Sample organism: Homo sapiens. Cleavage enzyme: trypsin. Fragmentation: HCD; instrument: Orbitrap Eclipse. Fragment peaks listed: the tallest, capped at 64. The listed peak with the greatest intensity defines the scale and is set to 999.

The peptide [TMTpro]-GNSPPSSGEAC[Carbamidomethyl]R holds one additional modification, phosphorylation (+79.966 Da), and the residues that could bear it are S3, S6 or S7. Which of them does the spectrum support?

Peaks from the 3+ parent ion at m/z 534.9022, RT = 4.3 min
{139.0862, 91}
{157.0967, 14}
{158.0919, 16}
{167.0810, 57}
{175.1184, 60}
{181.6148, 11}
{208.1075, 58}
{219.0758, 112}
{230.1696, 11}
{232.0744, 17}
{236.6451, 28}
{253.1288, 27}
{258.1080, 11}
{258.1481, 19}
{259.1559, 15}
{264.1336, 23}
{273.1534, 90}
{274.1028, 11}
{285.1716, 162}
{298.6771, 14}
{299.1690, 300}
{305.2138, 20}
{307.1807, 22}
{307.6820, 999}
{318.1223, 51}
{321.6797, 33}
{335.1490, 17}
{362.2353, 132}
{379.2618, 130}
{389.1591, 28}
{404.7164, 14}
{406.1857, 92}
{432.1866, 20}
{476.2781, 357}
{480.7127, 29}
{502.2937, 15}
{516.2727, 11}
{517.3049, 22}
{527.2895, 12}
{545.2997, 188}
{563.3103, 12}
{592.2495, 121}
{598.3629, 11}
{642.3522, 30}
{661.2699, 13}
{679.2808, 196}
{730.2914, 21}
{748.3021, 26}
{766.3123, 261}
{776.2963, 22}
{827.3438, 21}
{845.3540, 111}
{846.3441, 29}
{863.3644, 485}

Localization to S3 is in line with y9^2+ at 480.7127, y7 at 766.3123 and y8 at 863.3644; localization to S6 is not. Checked against y6 at 679.2808, y7 at 766.3123 and y8 at 863.3644: S3 fits, no fit for S7. The modification resides on S3; written in full, [TMTpro]-GNS[Phospho]PPSSGEAC[Carbamidomethyl]R.

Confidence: firm, 99%
Peak annotations:
  863.3644 y8
  476.2781 b2
  766.3123 y7
  679.2808 y6
  545.2997 b3-H3PO4
  362.2353 b1
  592.2495 y5
  845.3540 y8-H2O
  406.1857 y3
  175.1184 y1
  318.1223 y2-NH3
  642.3522 b4-H3PO4
  480.7127 y9^2+
  846.3441 y8-NH3
  389.1591 y3-NH3
  748.3021 y7-H2O
  432.1866 y8^2+
  305.2138 cleaved tag
  335.1490 y2
  232.0744 AC[Carbamidomethyl] internal
  158.0919 y1-NH3
  661.2699 y6-H2O
  258.1080 GEA internal
  274.1028 SGE internal